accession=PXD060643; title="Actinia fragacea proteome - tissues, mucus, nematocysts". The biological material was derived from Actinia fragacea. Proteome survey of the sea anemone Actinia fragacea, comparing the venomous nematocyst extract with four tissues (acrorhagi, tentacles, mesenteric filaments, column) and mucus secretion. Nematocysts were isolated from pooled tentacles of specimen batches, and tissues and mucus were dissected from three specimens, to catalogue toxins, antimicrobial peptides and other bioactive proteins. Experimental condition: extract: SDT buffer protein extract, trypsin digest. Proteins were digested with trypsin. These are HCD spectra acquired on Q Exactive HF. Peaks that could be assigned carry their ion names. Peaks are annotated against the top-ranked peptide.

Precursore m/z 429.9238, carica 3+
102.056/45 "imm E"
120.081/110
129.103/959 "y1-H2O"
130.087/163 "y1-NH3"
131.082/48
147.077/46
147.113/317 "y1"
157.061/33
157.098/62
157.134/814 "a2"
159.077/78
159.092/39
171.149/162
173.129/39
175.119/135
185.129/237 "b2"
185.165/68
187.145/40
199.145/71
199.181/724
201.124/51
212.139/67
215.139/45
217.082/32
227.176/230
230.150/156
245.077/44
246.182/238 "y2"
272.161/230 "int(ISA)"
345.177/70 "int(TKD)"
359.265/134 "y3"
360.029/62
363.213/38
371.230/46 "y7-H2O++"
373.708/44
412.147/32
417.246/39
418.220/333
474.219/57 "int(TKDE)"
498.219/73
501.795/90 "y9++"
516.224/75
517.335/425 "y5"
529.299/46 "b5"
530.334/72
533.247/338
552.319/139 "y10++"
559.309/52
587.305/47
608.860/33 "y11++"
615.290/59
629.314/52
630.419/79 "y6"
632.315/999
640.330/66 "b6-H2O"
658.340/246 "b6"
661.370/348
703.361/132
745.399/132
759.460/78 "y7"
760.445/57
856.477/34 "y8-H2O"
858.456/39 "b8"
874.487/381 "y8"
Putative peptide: ALTKDEISALVK 99%
Modified residues: none; Molecular formula: C57H102N14O19; Share of listed intensity explained: 49%; Protein match: Uncharacterized protein LOC116289442 (LOC116289442, A0A6P8H761); Location: 238-249; Neutral mass: 1286.750 Da; Peptide ends: one end was not made by the enzyme; Stretches of unproven order: none